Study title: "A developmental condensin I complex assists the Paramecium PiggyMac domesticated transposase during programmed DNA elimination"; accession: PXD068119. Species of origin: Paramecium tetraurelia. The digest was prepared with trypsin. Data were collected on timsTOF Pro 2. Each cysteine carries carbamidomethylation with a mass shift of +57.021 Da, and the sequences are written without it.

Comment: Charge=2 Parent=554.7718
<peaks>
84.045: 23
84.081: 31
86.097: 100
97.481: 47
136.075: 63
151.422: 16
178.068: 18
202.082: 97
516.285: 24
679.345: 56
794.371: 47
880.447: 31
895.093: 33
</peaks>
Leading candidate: SNIDYLNNR
Assignment confidence: 99%
Share of listed intensity explained: 66%
Backbone bonds with an ion: 4 of 8
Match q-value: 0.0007
Taxon: Paramecium tetraurelia
Order not shown by the fragments: S1-N2, L6-R9
Interpreted peaks:
86.097 → imm(L/I)
136.075 → imm(Y)
202.082 → b2
516.285 → y4
679.345 → y5
794.371 → y6